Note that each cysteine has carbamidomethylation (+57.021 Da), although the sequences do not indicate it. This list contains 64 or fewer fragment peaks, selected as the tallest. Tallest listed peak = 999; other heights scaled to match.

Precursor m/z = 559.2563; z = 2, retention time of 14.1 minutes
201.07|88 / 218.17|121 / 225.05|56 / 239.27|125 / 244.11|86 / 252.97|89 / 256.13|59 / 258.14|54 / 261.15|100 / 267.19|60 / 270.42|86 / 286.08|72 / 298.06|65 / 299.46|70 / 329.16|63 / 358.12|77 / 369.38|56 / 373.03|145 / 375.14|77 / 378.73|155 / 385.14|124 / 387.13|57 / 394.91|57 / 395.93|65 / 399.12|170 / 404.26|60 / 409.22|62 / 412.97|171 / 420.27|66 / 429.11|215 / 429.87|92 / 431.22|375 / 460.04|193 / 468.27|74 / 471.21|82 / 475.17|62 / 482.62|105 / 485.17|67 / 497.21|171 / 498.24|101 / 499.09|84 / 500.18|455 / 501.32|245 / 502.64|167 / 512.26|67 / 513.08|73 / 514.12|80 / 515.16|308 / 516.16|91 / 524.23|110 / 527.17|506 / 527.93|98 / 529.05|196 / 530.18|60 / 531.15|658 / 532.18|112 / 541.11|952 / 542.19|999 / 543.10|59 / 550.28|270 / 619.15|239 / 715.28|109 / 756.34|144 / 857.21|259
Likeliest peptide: IM[+15.9949]THSQGGDR [very strong, 99%]
Elemental formula: C43H72N16O17S
Calculated mass: 1116.4982 Da
Error: -0.1 ppm
Intensity explained: 22%
Bonds covered: 5 of 9
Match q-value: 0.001
Protein's organism: Bacillus subtilis
Residues whose order the peaks leave open: S5-Q6, G7-R10
Fragment matches: 261.15 -> b2; 329.16 -> y3-H2O; 378.73 -> y7²⁺; 387.13 -> y4-NH3; 404.26 -> y4; 429.11 -> y8²⁺; 471.21 -> a4; 502.64 -> y9²⁺; 514.12 -> y5-H2O; 515.16 -> y5-NH3; 516.16 -> y5-NH3 M+1; 550.28 -> parent-H2O²⁺; 619.15 -> y6; 756.34 -> y7; 857.21 -> y8

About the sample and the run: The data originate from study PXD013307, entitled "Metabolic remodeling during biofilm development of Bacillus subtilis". The sample under study is from Bacillus subtilis subsp. subtilis NCIB 3610 = ATCC 6051 = DSM 10. The digestion used trypsin. The experiment used HCD for fragmentation. Fragment masses are of low resolution, good to about 0.5 m/z.